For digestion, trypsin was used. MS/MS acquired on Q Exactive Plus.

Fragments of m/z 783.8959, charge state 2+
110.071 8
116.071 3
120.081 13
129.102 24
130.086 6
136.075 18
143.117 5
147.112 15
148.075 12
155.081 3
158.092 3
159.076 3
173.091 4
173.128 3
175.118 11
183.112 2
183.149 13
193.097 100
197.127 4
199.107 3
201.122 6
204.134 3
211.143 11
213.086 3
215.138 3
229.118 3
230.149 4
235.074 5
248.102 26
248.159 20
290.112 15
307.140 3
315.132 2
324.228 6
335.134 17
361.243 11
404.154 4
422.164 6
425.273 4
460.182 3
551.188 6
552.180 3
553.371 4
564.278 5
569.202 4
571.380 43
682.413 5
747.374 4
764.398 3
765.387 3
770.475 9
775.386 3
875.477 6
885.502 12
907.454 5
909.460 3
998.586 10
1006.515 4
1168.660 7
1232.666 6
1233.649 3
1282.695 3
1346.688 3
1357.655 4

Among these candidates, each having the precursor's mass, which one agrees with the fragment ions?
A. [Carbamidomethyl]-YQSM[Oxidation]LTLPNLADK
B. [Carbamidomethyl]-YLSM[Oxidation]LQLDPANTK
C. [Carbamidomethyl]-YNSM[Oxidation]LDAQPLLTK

Which one? C, [Carbamidomethyl]-YNSM[Oxidation]LDAQPLLTK. The matched b and y ions number 2 for A, 3 for B and 12 for C.

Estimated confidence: 0.85
Peak assignments: y1-H2O (129.102), y1-NH3 (130.086), imm. Y (136.075), y1 (147.112), int. PL-CO (183.149), a1 (193.097), int. LT-H2O (197.127), int. LD-CO (201.122), int. PL (211.143), int. LT (215.138), int. LD (229.118), y2-H2O (230.149), int. SM[Oxidation] (235.074), y2 (248.159), a2 (307.140), int. DAQ (315.132), int. PLL (324.228), b2 (335.134), y3 (361.243), b3-H2O (404.154), b3 (422.164), int. PLLT (425.273), b4-H2O (551.188), b4-NH3 (552.180), y5-H2O (553.371), b4 (569.202), y5 (571.380), y6-NH3 (682.413), y7 (770.475), precursor-NH3^2 (775.386), y8 (885.502), y9 (998.586), y11-CH4SO (1168.660), y11 (1232.666), y12-CH4SO (1282.695), y12 (1346.688)